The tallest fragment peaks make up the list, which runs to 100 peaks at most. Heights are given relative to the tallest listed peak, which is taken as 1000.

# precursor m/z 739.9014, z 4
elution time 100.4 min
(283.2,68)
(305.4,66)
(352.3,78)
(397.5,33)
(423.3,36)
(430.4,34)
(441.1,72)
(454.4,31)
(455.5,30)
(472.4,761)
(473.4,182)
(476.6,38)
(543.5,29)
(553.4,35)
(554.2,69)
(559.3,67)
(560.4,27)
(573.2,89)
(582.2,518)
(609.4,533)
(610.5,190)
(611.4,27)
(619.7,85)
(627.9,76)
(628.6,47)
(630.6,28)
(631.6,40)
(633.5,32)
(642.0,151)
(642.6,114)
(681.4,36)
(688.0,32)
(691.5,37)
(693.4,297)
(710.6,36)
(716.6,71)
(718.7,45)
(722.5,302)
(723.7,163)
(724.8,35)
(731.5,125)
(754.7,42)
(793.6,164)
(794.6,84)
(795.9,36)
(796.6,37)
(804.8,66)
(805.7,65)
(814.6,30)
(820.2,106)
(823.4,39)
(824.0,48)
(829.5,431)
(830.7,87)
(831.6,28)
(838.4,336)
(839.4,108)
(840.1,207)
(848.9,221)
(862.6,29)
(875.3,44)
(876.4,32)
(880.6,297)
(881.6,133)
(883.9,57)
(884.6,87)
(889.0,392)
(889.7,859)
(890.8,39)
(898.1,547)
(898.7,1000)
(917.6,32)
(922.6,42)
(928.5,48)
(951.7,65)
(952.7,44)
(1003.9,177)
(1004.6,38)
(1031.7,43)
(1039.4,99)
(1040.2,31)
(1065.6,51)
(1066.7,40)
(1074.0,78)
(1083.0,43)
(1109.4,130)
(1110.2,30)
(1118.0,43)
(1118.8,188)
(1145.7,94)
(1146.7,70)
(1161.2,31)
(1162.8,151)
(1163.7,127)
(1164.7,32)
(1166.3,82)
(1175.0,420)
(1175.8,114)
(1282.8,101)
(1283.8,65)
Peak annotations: {"472.4": "y(4)", "609.4": "y(5)", "722.5": "y(6)", "793.6": "y(7)", "880.6": "y(8)", "951.7": "y(9)", "1065.6": "y(10)", "1162.8": "y(11)", "582.2": "y(11)++", "838.4": "y(16)++", "430.4": "b(2)", "543.5": "b(3)", "630.6": "b(4)", "917.6": "b(7)", "1031.7": "b(8)", "1145.7": "b(9)", "1282.8": "b(10)", "642.0": "b(10)++", "848.9": "b(14)++", "898.1": "b(15)++", "1003.9": "b(17)++", "1039.4": "b(18)++", "1175.0": "b(21)++", "862.6": "y(8)-H2O", "889.0": "b(15)-H2O++", "1109.4": "b(20)-H2O++", "473.4": "y(4) isotope", "610.5": "y(5) isotope", "723.7": "y(6) isotope", "794.6": "y(7) isotope", "881.6": "y(8) isotope", "952.7": "y(9) isotope", "1066.7": "y(10) isotope", "1146.7": "b(9) isotope", "1163.7": "y(11) isotope", "1283.8": "b(10) isotope"}
Assignment: [+229.1629]-TVLSSSLNNHPQTSVPNASALHPSLR
Confidence: 0.99
Mods: a TMT 6/10/11-plex tag on the N-terminus
Calculated mass: 2955.5729 Da
Share of listed intensity explained: 53%
Bonds covered: 16 of 25
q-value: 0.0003
Organism: Homo sapiens

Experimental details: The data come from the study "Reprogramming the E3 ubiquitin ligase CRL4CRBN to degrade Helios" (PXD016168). The sample was prepared from Homo sapiens. Recorded for this sample: run type: fraction series; strain: Jurkat; material: cells; health: T-cell acute lymphoblastic leukemia cell line; time: 4 hours; tmt channels: vehicle (DMSO) x3, ALV1 1 µM, ALV2 1 µM; fraction: 13. The digest was prepared with trypsin. Run on Orbitrap Fusion Lumos, fragmented with CID. Fragment m/z values are accurate only to about 0.5.